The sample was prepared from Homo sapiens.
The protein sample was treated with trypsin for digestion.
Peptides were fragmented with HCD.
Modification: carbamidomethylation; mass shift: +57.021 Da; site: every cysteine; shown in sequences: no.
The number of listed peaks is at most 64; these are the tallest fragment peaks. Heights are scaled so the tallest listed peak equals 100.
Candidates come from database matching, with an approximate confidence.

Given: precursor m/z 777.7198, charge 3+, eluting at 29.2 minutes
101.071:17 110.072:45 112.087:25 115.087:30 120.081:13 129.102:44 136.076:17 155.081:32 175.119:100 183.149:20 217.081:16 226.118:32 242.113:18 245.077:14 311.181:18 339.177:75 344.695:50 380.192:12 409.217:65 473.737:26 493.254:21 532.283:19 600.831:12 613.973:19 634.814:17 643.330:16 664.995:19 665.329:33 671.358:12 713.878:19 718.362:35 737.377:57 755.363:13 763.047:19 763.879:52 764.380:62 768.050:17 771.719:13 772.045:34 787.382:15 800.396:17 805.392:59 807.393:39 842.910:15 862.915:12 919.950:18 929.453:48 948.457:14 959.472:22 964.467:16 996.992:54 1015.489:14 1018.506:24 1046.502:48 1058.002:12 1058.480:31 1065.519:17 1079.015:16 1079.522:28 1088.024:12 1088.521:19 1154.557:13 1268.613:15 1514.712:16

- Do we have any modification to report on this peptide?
  Yes, it is modified: cyclisation to pyroglutamate on the N-terminus.

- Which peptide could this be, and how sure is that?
  [Gln->pyro-Glu]-QARPGPQSPGSPLEEERQTQR
Estimated confidence: 99%

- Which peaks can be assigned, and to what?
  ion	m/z
imm(Q)	101.071
imm(R-NH3)	112.087
a2	155.081
y1	175.119
int PQ	226.118
int SPG	242.113
a3	311.181
b3	339.177
y5(2+)	344.695
int PGPQ	380.192
y6(2+)	409.217
y7(2+)	473.737
b5	493.254
y4	532.283
y10-NH3(2+)	634.814
y10(2+)	643.330
y18(3+)	664.995
y18(3+) M+1	665.329
y5-NH3	671.358
b7	718.362
y13-NH3(2+)	755.363
y13(2+)	763.879
y13(2+) M+1	764.380
precursor-H2O(3+)	771.719
precursor-NH3(3+)	772.045
b8-H2O	787.382
y6-NH3	800.396
b8	805.392
y14(2+)	807.393
y15-NH3(2+)	862.915
y16(2+)	919.950
y7-NH3	929.453
y17(2+)	948.457
b10	959.472
b18(2+)	964.467
y18(2+)	996.992
a11	1018.506
b11	1046.502
y8-NH3	1058.480
b20(2+)	1079.015
b20(2+) M+1	1079.522
y10-NH3	1268.613
b15	1514.712